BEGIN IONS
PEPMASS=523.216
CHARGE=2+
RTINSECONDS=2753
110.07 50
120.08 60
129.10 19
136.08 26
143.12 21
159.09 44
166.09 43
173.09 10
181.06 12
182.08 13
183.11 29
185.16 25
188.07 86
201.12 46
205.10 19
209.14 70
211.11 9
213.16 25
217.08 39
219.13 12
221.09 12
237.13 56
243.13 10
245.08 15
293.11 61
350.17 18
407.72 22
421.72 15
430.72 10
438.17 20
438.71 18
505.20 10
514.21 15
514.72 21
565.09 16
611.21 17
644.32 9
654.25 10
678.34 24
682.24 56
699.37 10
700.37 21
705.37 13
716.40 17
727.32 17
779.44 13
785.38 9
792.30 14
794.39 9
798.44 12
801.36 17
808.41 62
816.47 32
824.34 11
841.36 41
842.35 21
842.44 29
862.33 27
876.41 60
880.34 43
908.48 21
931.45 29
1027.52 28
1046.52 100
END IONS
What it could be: {"DENDHAPTF": "99%"}
Modifications: none | Formula: C44H60N12O18 | Intensity explained: 23% | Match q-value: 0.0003
Peak annotations: {"166.09": "y1 +F", "801.36": "y7", "245.08": "b2 +DE", "611.21": "b5 +NDH", "682.24": "b6 +A", "880.34": "b8 +PT", "862.33": "b8-H2O", "217.08": "a2", "654.25": "a6", "514.21": "precursor-H2O^2", "438.17": "int NDHA", "110.07": "imm(H)", "120.08": "imm(F)"}

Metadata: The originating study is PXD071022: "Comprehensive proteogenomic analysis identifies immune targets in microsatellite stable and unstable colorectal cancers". Sampled organism(s): Homo sapiens. The sample: material: primary tumor tissue (large intestine); clinical group: colorectal adenocarcinoma; extract: HLA class I peptides (W6/32 immunoprecipitation). Digestion: none; peptides measured without protease treatment. Tandem mass spectra were obtained on Orbitrap Ascend.